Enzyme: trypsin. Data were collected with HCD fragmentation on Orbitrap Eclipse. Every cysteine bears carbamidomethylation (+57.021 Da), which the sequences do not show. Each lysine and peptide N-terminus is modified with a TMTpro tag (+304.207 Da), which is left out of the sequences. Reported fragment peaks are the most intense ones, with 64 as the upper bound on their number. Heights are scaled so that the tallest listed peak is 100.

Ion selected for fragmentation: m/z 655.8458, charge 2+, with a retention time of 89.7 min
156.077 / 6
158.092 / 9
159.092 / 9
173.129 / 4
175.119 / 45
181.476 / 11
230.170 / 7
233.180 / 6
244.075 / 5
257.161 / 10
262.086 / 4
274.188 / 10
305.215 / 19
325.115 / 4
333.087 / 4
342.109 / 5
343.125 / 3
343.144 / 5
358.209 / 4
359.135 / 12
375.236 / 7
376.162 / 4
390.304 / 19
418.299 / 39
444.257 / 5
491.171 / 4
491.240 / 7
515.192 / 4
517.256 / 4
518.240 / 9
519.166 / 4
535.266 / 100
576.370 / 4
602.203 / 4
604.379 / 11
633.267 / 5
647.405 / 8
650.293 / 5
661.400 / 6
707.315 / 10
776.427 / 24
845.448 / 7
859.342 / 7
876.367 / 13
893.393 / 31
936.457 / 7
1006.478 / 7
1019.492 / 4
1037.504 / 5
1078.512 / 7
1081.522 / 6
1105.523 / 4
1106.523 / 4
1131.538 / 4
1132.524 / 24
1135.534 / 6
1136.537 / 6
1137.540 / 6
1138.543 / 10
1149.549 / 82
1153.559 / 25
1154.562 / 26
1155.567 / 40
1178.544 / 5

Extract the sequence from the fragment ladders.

Given a precursor m/z of 655.8458 and a charge of 2+, the neutral mass equals 1309.677 Da.

y series | from C-terminus | start H2O + H+ (19.018):
y1 175.119: +156.101 = R
y2 274.188: +99.069 = V
y3 375.236: +101.048 = T
y4 535.266: +160.030 = C(+57.02)
y5 650.293: +115.027 = D
y6 707.315: +57.022 = G
y7 893.393: +186.078 = W
Spacing between the final y ion and MH+: 417.29 = L/I with the terminal +304.21

b series (read from the N-terminus; start 1.007, a proton):
b1 418.299: +417.292 = L/I with the terminal +304.21
b2 604.379: +186.080 = W
b3 661.400: +57.021 = G
b4 776.427: +115.027 = D
b5 936.457: +160.030 = C(+57.02)
b6 1037.504: +101.047 = T
From the final b ion to the full peptide (MH+, water subtracted): 255.17 = a gap that could be R + V

The matching sequence is IWGDCTVR, which has a calculated mass of 1309.677 Da. The mass differences alone cannot distinguish L from I.

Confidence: 99%
Explained peaks: 158.092 is y1-17; 159.092 is Imm-W; 175.119 is y1; 244.075 is internal-CT-18; 257.161 is y2-17; 262.086 is internal-CT; 274.188 is y2; 305.215 is cleaved tag; 333.087 is internal-GDC; 358.209 is y3-17; 359.135 is internal-WGD; 375.236 is y3; 390.304 is a1; 418.299 is b1; 517.256 is y4-18; 518.240 is y4-17; 519.166 is internal-WGDC; 535.266 is y4; 604.379 is b2; 633.267 is y5-17; 650.293 is y5; 661.400 is b3; 707.315 is y6; 776.427 is b4; 876.367 is y7-17; 893.393 is y7; 936.457 is b5; 1019.492 is b6-18; 1037.504 is b6